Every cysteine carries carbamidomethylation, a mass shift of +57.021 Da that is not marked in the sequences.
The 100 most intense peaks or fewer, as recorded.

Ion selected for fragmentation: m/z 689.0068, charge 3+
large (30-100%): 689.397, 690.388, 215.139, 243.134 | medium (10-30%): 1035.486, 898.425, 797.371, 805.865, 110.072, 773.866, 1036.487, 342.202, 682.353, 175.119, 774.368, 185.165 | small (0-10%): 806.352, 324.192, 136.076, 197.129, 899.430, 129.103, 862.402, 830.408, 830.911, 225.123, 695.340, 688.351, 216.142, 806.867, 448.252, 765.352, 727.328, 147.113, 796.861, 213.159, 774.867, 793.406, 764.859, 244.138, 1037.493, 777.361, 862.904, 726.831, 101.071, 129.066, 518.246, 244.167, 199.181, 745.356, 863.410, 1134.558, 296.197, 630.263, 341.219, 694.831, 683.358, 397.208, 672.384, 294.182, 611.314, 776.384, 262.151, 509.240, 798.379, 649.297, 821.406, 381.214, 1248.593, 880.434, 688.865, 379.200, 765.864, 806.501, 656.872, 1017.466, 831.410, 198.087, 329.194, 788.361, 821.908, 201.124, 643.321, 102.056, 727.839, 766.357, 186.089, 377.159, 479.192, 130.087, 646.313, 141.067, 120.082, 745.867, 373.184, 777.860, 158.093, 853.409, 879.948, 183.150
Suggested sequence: EIVLGTGM(+15.99)NVHTDAYSVSR, 99%
Modified residues: oxidation on M8; Molecular formula: C87H141N25O31S; Error: +1.9 ppm; Intensity explained: 56%; Bond coverage: 15 of 18; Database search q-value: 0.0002; Order not fixed by the main ion series: E1-I2, G7-M8, S16-V17
Matched peaks:
| m/z | ion |
|---|---|
| 102.06 | a1 |
| 110.07 | imm H |
| 136.08 | imm Y |
| 158.09 | y1-NH3 |
| 175.12 | y1 |
| 185.17 | int. IV-CO |
| 213.16 | int. IV |
| 215.14 | a2 |
| 216.14 | a2 isotope |
| 225.12 | b2-H2O |
| 243.13 | b2 |
| 244.14 | y2-H2O |
| 262.15 | y2 |
| 324.19 | b3-H2O |
| 342.20 | b3 |
| 448.25 | y4 |
| 509.24 | y9-H2O 2+ |
| 518.25 | y9 2+ |
| 611.31 | y5 |
| 682.35 | y6 |
| 683.36 | y6 isotope |
| 694.83 | y13-CH4SO 2+ |
| 726.83 | y13 2+ |
| 727.33 | y13 2+ isotope |
| 745.36 | y14-CH4SO 2+ |
| 773.87 | y15-CH4SO 2+ |
| 774.37 | y15-CH4SO 2+ isotope |
| 774.87 | y15-CH4SO 2+ 2nd isotope |
| 777.36 | y14 2+ |
| 777.86 | y14 2+ isotope |
| 796.86 | y15-H2O 2+ |
| 797.37 | y7 |
| 798.38 | y7 isotope |
| 805.87 | y15 2+ |
| 830.41 | y16-CH4SO 2+ |
| 830.91 | y16-CH4SO 2+ isotope |
| 831.41 | y16-CH4SO 2+ 2nd isotope |
| 853.41 | y16-H2O 2+ |
| 862.40 | y16 2+ |
| 862.90 | y16 2+ isotope |
| 863.41 | y16 2+ 2nd isotope |
| 898.43 | y8 |
| 899.43 | y8 isotope |
| 1017.47 | y9-H2O |
| 1035.49 | y9 |
| 1036.49 | y9 isotope |
| 1037.49 | y9 2nd isotope |
| 1134.56 | y10 |
| 1248.59 | y11 |

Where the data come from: The proteins had been digested by trypsin. Mass spectrometer Q Exactive HF, fragmentation HCD.